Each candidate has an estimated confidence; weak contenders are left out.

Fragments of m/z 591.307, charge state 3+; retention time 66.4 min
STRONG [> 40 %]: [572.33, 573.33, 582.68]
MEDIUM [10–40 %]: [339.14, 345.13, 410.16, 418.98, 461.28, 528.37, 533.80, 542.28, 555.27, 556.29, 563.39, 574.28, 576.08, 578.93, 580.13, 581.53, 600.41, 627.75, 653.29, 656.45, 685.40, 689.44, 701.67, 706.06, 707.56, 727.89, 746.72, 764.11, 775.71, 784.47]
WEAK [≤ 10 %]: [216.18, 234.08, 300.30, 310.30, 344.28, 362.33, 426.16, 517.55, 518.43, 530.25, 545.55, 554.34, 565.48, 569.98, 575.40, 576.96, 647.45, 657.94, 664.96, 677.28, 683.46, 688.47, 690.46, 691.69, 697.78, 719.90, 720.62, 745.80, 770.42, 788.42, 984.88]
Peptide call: [+57.0215]-NKTFLC[+57.0215]YVVEVQSK - 0.55 / NK[+57.0215]TFLC[+57.0215]YVVEVQSK - 0.15
Peak identities for the leading candidate:
y2-H2O	216.18
y2	234.08
b2	300.30
y3-H2O	344.28
y3-NH3 or y6++	345.13
y3	362.33
y4	461.28
b4-H2O	530.25
b8++	542.28
y9++	556.29
y5-H2O	572.33
y5-H2O iso1	573.33
b9-H2O++	582.68
b10-H2O++	647.45
b10++	656.45
y6	689.44
y6 iso1	690.46
b11++	706.06
y7	788.42

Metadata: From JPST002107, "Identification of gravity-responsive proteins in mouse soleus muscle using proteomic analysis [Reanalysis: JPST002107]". The sample derives from Mus musculus. Experimental condition: strain: C57BL/6J; material: soleus muscle; treatment: hindlimb unloading. Digestion of the proteins employed trypsin. Tandem mass spectra were obtained on LTQ Orbitrap Elite. Fragment m/z values are accurate only to about 0.5.